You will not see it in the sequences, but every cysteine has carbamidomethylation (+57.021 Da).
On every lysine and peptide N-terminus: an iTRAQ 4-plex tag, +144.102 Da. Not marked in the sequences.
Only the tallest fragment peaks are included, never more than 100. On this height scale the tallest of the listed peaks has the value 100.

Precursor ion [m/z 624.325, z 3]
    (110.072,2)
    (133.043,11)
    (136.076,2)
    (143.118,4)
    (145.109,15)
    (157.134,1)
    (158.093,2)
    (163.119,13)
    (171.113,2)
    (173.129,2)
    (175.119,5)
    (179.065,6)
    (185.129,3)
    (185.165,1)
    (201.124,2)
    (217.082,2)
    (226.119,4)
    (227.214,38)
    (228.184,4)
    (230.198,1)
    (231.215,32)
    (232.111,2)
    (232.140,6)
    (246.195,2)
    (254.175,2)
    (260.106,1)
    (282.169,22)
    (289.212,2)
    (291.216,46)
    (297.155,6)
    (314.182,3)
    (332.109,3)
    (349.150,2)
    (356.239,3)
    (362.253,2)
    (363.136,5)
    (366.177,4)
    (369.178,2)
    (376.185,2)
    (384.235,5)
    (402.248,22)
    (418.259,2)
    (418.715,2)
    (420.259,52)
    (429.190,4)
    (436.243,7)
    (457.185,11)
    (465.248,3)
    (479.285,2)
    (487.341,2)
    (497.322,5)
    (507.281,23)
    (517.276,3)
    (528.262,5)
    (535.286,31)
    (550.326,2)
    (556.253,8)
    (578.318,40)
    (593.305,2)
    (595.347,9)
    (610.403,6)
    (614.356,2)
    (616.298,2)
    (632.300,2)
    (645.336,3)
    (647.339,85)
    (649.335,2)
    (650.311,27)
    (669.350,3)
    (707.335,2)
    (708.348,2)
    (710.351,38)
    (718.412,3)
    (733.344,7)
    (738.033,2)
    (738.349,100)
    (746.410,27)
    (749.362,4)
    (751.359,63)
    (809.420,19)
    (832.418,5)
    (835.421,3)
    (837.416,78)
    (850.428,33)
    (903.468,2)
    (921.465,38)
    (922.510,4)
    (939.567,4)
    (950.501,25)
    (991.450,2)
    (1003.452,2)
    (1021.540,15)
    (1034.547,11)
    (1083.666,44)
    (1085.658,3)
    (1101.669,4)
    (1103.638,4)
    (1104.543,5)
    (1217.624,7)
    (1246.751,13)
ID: HPGAACVLAVTDDEK
Confidence in the match: 99%
PTMs: only the fixed ones | Formula: C74[13C]6H131N21[15N]2O26S | Calculated monoisotopic mass: 1869.9498 Da | Cleavages seen: 13 of 14 | From protein: GDP-mannose pyrophosphatase (nudF, A0A1D3H3Y7) | Location: 41-55 | Measured neutral mass: 1869.953 Da
Peak identities: 110.072 immonium H; 133.043 immonium C(cam); 143.118 int AV-CO; 145.109 intact tag; 157.134 int LA-CO; 171.113 int AV; 173.129 int VT-CO; 185.129 int LA; 201.124 int VT; 217.082 int TD; 226.119 int PGA; 232.111 int CV-CO; 254.175 a1; 260.106 int CV; 282.169 b1; 291.216 y1; 297.155 int PGAA; 332.109 int TDD; 376.185 y5²⁺; 402.248 y2-H2O; 420.259 y2; 436.243 b3; 457.185 int PGAAC; 479.285 a4; 507.281 b4; 517.276 y3-H2O; 535.286 y3; 550.326 a5; 556.253 int PGAACV; 578.318 b5; 632.300 y4-H2O; 650.311 y4; 710.351 a6; 733.344 y5-H2O; 738.349 b6; 751.359 y5; 809.420 a7; 832.418 y6-H2O; 837.416 b7; 850.428 y6; 921.465 y7; 922.510 a8; 950.501 b8; 1021.540 b9; 1034.547 y8

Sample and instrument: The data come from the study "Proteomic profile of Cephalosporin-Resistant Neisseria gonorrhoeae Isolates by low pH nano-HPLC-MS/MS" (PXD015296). Biological source: Neisseria gonorrhoeae. Conditions of this sample: material: cells; medium: GC agar; time: 20 h growth; extract: whole-cell lysate, tryptic peptides; itraq channels: reference strain ATCC 49226 (114) and three cephalosporin-resistant clinical isolates (115, 116, 117). Proteins were cut into peptides with trypsin. The data come from Q Exactive.